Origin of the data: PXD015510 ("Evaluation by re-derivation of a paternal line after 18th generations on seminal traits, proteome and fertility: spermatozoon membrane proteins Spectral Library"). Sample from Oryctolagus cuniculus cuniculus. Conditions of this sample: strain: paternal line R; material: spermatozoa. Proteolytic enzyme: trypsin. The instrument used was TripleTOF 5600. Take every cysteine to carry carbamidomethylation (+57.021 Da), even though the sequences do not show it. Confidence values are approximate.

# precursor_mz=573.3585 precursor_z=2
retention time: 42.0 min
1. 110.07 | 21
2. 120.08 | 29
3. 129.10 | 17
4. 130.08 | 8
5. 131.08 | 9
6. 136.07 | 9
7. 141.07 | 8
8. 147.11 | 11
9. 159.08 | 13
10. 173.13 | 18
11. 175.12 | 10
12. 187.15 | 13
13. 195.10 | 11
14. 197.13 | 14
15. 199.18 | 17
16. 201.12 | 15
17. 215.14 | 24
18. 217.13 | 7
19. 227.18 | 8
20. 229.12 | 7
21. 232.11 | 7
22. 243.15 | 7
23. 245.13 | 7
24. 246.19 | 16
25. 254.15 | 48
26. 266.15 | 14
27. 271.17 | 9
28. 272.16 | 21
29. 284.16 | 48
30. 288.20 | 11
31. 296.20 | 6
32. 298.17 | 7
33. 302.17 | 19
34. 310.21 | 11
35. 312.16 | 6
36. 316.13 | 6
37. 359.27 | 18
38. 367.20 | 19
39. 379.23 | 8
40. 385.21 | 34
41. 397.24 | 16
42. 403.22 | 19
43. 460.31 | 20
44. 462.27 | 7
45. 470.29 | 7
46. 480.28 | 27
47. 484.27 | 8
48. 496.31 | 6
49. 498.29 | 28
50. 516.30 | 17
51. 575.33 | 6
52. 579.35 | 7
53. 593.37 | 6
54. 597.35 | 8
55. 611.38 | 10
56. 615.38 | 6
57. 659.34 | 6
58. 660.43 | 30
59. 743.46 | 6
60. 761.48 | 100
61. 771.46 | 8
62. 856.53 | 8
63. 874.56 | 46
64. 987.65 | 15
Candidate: ASLLTSLTLVK
Confidence: high
Molecular formula: C52H96N12O16
Calculated monoisotopic mass: 1144.7067 Da
Share of listed intensity explained: 45%
Bonds covered: 8 of 10
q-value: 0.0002
Stretches of unproven order: A1-S2, S6-L7
Peak identities: 129.10 (y1-H2O), 130.08 (y1-NH3), 131.08 (a2), 141.07 (b2-H2O), 147.11 (y1), 246.19 (y2), 254.15 (b3-H2O), 272.16 (b3), 284.16 (int(LTS-H2O)), 302.17 (int(LTS)), 359.27 (y3), 460.31 (y4), 660.43 (y6), 743.46 (y7-H2O), 761.48 (y7), 856.53 (y8-H2O), 874.56 (y8), 987.65 (y9)